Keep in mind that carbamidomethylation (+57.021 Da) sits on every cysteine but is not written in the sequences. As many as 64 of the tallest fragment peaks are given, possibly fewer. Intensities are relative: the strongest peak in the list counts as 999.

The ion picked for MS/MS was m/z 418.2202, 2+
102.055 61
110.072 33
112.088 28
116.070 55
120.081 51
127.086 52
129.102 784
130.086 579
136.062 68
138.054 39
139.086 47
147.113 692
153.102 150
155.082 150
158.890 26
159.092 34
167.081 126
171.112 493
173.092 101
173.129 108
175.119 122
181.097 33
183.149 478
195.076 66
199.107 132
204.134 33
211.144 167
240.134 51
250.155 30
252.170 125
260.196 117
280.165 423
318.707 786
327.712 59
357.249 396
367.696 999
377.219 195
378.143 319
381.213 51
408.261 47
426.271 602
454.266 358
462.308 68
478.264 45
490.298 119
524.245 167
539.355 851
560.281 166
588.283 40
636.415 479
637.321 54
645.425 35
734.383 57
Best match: TPIS(ph)PLK
Match confidence: 90%
Competing matches: TPLS(ph)PLK (confidence 5%)
I/L variants: identical fragment masses.
Mods: phosphorylation on S4 | Calculated monoisotopic mass: 834.4252 Da | Precursor mass error: +0.7 ppm | Intensity explained: 68% | Bond coverage: 6 of 6 | Precursor neutral mass: 834.426 Da
Assignments under the best match:
367.696: y6++
539.355: y5-H3PO4
318.707: y6-H3PO4++
129.102: y1-H2O
147.113: y1
426.271: y4-H3PO4
130.086: y1-NH3
171.112: a2
183.149: internal PI-CO
357.249: y3
378.143: internal PIS(ph)
524.245: y4
211.144: internal PI
199.107: b2
260.196: y2
734.383: y6
381.213: b4-H3PO4
478.264: b5-H3PO4
181.097: b2-H2O

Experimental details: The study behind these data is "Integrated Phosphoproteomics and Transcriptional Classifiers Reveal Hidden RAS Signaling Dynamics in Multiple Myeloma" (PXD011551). Organism of origin: Homo sapiens. Digest: trypsin. Fragmentation by HCD; spectra measured on Q Exactive Plus.